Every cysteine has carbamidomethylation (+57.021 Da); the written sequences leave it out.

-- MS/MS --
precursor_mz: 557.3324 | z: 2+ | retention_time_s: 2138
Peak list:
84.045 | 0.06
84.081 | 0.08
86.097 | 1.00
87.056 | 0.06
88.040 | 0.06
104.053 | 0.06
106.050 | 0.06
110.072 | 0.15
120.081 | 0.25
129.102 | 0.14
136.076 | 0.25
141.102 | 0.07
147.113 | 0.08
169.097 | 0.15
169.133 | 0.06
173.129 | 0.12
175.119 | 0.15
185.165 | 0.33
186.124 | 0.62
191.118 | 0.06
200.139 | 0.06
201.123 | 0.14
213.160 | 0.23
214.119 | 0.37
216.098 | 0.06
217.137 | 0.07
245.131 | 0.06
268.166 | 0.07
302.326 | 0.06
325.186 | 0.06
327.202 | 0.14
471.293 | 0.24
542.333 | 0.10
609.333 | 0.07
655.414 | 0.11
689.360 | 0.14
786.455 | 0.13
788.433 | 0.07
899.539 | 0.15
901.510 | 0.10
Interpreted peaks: 84.08 (immonium K-17), 86.10 (immonium L/I), 87.06 (a1), 104.05 (immonium M), 129.10 (y1-18), 141.10 (AP-28 internal), 147.11 (y1), 169.10 (AP internal), 185.17 (VI-28 internal), 186.12 (a2), 213.16 (VI internal), 214.12 (b2), 217.14 (IM-28 internal), 245.13 (IM internal), 325.19 (PAGV internal), 327.20 (b3), 471.29 (y5), 542.33 (y6), 655.41 (y7), 786.46 (y8), 899.54 (y9)
First choice: NVIMLAPAGVK via the M+1 peak
Certainty: 90%
Modifications: none
Neutral mass: 1112.650 Da (M+1 peak)

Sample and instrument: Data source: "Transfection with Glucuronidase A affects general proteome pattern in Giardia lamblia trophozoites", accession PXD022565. This sample is of Giardia duodenalis assemblage B origin. Peptides were generated by digestion with trypsin. Which instrument and fragmentation? Q Exactive HF and HCD.